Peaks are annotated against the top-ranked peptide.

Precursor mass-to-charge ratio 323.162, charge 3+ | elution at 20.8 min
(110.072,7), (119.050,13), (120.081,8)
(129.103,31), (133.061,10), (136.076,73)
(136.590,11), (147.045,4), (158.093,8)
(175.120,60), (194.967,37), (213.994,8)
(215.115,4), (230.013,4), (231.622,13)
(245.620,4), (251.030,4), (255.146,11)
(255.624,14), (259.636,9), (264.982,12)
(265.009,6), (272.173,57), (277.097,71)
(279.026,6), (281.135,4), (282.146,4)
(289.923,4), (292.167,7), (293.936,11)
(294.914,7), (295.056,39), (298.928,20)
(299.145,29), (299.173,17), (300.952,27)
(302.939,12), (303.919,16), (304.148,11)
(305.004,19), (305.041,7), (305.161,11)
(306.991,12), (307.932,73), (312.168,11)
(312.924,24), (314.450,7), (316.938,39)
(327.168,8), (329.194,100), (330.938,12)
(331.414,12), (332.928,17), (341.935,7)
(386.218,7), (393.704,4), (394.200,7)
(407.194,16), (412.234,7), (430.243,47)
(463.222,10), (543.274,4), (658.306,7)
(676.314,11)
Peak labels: 175.120 = y1 +R, 272.173 = y2 +P, 136.590 = y2++, 329.194 = y3 +G, 430.243 = y4 +T, 676.314 = y6 +DM, 292.167 = b2 +YK, 407.194 = b3 +D, 158.093 = y1-NH3, 255.146 = y2-NH3, 312.168 = y3-NH3, 412.234 = y4-H2O, 543.274 = y5-H2O, 658.306 = y6-H2O, 393.704 = y7-H2O++, 136.076 = Imm-Y
Proposed peptide: YKDMTGPR - 99%
Theoretical neutral mass: 966.4593 Da
Matched intensity: 37%
Bond coverage: 6 of 7
Taxon: Homo sapiens
Residues whose order the peaks leave open: Y1-K2

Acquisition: Organism of origin: Homo sapiens. For digestion, trypsin was used. Peptides were fragmented with HCD.